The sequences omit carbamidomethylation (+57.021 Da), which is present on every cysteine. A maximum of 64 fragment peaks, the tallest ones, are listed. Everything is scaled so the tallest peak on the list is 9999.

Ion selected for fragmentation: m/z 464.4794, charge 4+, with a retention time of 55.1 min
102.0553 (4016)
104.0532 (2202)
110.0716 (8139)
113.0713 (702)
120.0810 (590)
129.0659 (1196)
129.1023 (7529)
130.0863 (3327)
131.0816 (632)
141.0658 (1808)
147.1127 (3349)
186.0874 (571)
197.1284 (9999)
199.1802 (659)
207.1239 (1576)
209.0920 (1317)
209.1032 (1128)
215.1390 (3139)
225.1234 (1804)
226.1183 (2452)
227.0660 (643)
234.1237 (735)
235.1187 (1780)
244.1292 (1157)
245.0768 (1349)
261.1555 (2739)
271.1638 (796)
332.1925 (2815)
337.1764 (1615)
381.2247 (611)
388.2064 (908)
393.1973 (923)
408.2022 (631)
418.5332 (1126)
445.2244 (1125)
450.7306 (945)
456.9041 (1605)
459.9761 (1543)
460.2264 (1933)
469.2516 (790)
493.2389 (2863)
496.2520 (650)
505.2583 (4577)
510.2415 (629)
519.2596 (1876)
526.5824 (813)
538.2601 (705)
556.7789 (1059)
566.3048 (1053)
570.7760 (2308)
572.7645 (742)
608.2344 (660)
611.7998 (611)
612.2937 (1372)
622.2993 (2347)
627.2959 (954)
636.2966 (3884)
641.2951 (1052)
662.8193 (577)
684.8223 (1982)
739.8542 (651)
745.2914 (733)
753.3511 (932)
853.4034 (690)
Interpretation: ELEDLRDRMMPHANK
Confidence in the match: near certain, 99%
Calculated monoisotopic mass: 1853.8876 Da | Precursor error: +0.5 ppm | Matched intensity: 60% | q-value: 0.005 | Protein: Apolipoprotein A-IV (Apoa4, P06728) | Protein positions: 105-119 | Protein's organism: Mus musculus | Residues the ladder does not order: E1-L2, E3-D4, L5-M10
Annotated peaks:
102.06 → a1
104.05 → M immonium
110.07 → H immonium
129.10 → y1-H2O
130.09 → y1-NH3
131.08 → y2^2
147.11 → y1
186.09 → int AN
207.12 → int PH-CO
209.10 → int HA
215.14 → a2
225.12 → b2-H2O
227.07 → int ED-H2O
235.12 → int PH
244.13 → y2-NH3
245.08 → int ED
261.16 → y2
332.19 → y3
456.90 → y11^3
459.98 → precursor-H2O^4
460.23 → precursor-NH3^4
469.25 → y4
505.26 → b8-H2O^2
538.26 → y13^3
566.30 → y5
570.78 → b9-H2O^2
636.30 → b10-H2O^2
684.82 → b11-H2O^2
753.35 → b12-H2O^2
853.40 → b7-H2O

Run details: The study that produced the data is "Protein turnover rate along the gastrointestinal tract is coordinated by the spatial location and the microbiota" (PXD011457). Source species: Mus musculus. Sample conditions: fraction: SAX fraction pH 11. The sample was digested using trypsin. Fragment ions were generated by HCD.